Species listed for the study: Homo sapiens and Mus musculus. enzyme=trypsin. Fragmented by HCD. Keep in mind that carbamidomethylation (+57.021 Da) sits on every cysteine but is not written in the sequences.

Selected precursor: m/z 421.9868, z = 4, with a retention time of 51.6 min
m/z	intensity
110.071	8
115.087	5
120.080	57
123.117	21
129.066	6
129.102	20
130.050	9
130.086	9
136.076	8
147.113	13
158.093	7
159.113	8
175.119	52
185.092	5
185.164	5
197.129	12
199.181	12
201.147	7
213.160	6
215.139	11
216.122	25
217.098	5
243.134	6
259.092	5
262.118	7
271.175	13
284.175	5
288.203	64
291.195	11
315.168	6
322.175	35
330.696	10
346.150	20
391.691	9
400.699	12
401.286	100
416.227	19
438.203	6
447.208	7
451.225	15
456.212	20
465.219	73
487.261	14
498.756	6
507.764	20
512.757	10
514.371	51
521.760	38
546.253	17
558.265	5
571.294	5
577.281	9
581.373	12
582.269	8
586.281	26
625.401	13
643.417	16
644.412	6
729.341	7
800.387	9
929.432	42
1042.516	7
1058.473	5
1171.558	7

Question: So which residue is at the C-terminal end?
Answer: The residue is arginine (R).

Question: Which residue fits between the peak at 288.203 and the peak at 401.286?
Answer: The gap amounts to 113.083; the matching residue is leucine or isoleucine (L/I) at residue mass 113.084.

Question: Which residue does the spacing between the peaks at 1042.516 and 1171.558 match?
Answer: A residue mass of 129.043, that of glutamate (E), matches the observed gap of 129.042.

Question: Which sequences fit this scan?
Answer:
  SKRDPSEEIEILLR (99%)

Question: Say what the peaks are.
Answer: y1-NH3 158.093, y1 175.119, int PS 185.092, y3^2 201.147, int EI-CO 215.139, int EI 243.134, int EE 259.092, y2-NH3 271.175, y2 288.203, b7-H2O^2 391.691, b7^2 400.699, y3 401.286, b8-H2O^2 456.212, b8^2 465.219, b4 487.261, b9-H2O^2 512.757, y4 514.371, b9^2 521.760, b10-H2O^2 577.281, b10^2 586.281, y5-H2O 625.401, y5 643.417, b7 800.387, b8 929.432, b9 1042.516, b10 1171.558

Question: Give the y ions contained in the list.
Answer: y1, y2, y3, y4 and y5.

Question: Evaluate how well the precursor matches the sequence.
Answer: Taking 421.9862 as the calculated m/z, the error equals +1.5 ppm.

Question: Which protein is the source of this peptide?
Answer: Ribosomal protein S6 kinase alpha-1 (RPS6KA1, Q15418, Homo sapiens), residues 452 to 465; it is shared, with other genes numbering 5.

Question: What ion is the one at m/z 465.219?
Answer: m/z: 465.219 | Ion: b8^2 | Description: the first 8 residues (SKRDPSEE), charge 2+